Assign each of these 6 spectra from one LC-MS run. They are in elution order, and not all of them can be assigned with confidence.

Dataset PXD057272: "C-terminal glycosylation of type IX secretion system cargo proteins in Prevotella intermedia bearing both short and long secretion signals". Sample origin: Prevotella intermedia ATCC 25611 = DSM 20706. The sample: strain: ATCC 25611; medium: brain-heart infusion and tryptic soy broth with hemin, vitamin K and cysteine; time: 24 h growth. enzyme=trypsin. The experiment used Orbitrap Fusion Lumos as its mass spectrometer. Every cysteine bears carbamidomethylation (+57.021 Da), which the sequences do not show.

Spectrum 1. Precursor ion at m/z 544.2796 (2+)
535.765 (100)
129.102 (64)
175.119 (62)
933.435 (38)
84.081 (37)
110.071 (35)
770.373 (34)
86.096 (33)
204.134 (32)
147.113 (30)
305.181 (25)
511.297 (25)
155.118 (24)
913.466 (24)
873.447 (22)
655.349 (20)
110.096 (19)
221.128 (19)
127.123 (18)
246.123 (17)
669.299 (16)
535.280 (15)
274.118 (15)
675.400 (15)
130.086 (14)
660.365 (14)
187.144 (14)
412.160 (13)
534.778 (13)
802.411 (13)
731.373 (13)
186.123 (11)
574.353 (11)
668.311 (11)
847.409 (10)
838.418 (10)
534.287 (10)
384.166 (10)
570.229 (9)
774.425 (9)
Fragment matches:
- 175.119: y1
- 655.349: y5
- 770.373: y6
- 933.435: y7
- 155.118: b1
- 127.123: a1
- 535.280: prec-H2O^2
- 535.765: prec-NH3^2
- 84.081: imm K-NH3
- 86.096: imm L/I
- 110.071: imm H
Suggested sequence: [+26.0157]-KYDELHTR
Probability correct: 85%
Bonds covered: 4 of 7

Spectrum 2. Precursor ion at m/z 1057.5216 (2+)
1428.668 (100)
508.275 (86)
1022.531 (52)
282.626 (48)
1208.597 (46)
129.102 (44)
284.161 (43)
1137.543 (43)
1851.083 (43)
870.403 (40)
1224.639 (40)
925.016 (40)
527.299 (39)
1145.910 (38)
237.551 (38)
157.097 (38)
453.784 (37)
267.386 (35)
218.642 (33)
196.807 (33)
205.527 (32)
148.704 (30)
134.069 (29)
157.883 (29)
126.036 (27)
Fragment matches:
- 508.275: y4
- 1022.531: y9
- 1137.543: y10
- 1208.597: y11
- 1428.668: y13
- 157.097: b2
- 870.403: y16-H2O^2
- 129.102: a2
Suggested sequence: GVLSTEVGYAN[+0.9840]GNTKNPTYK
Probability correct: 90%
Bonds covered: 6 of 19

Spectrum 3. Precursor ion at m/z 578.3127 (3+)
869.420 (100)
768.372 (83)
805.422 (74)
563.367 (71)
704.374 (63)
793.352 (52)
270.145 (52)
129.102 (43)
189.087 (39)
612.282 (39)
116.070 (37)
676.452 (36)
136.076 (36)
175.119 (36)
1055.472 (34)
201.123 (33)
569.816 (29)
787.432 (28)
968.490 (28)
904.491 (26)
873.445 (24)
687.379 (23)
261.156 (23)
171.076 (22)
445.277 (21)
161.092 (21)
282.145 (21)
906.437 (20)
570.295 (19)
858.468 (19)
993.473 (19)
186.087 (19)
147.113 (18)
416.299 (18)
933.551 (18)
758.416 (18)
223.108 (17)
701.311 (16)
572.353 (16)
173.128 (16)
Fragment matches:
- 175.119: y1
- 416.299: y3
- 563.367: y4
- 676.452: y5
- 933.551: y7
- 701.311: b6
Suggested sequence: VDNKDEVNE[+14.0157]LFIKR
Probability correct: 40%

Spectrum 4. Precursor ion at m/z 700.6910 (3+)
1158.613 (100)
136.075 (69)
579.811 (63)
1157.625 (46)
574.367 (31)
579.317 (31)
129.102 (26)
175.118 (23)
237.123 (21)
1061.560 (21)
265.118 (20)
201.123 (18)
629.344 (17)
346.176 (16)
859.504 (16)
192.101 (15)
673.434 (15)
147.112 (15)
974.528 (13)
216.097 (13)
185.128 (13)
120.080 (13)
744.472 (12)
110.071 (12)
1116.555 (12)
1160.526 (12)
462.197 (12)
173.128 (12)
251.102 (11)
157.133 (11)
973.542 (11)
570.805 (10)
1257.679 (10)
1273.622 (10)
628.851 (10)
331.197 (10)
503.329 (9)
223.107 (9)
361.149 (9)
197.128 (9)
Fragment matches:
- 175.118: y1
- 503.329: y4
- 574.367: y5
- 673.434: y6
- 744.472: y7
- 859.504: y8
- 974.528: y9
- 1061.560: y10
- 1158.613: y11
- 579.811: y11^2
- 1257.679: y12
- 629.344: y12^2
- 265.118: b2
- 570.805: y11-H2O^2
- 361.149: b3-H2O
- 462.197: b4-H2O
- 237.123: a2
- 173.128: int. SI-CO
- 197.128: int. VP
- 201.123: int. SI
- 216.097: int. TN
- 223.107: int. YS-CO
- 251.102: int. YS
- 136.075: imm Y
Suggested sequence: YTNTYSIVPSDN[+0.9840]AVATVKR
Probability correct: 99%
Bonds covered: 11 of 18

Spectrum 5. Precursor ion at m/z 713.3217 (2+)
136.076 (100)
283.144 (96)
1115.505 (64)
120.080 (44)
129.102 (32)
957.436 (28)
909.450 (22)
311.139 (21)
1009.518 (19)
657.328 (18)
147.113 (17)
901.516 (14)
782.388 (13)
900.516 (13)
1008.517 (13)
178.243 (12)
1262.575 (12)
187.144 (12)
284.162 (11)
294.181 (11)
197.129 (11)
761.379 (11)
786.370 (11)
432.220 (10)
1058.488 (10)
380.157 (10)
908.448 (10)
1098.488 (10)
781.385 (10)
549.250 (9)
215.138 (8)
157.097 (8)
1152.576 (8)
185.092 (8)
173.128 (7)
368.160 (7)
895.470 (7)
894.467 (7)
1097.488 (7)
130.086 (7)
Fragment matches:
- 147.113: y1
- 294.181: y2
- 657.328: y5
- 786.370: y6
- 957.436: y8
- 1058.488: y9
- 1115.505: y10
- 1262.575: y11
- 311.139: b2
- 368.160: b3
- 129.102: y1-H2O
- 130.086: y1-NH3
- 1097.488: y10-H2O
- 1098.488: y10-NH3
- 549.250: y10-H2O^2
- 283.144: a2
- 120.080: imm F
- 136.076: imm Y
Suggested sequence: YFGTGNESM[+31.9898]LFK
Probability correct: 85%
Bonds covered: 8 of 11

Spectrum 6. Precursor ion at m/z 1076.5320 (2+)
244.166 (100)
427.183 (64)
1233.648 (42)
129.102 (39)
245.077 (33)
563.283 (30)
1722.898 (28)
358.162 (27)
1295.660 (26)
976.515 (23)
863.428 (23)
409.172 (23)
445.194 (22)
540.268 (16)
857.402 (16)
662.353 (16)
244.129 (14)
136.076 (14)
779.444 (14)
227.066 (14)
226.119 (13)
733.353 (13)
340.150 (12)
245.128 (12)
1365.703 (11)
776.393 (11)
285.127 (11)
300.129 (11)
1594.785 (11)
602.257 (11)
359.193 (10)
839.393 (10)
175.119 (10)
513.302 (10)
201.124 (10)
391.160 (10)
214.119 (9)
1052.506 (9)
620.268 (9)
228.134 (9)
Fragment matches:
- 244.166: y2
- 359.193: y3
- 563.283: y5
- 662.353: y6
- 776.393: y7
- 863.428: y8
- 976.515: y9
- 1295.660: y12
- 1594.785: y16
- 245.077: b2
- 358.162: b3
- 445.194: b4
- 857.402: b9
- 129.102: y1-H2O
- 227.066: b2-H2O
- 340.150: b3-H2O
- 427.183: b4-H2O
- 540.268: b5-H2O
- 839.393: b9-H2O
- 201.124: int. LS
- 214.119: int. NV
- 228.134: int. IGG
- 300.129: int. GGNA
- 136.076: imm Y
Suggested sequence: [+42.0106]-SDLSIGGNAGYVLSNVGFDPK
Probability correct: 90%
Bonds covered: 12 of 20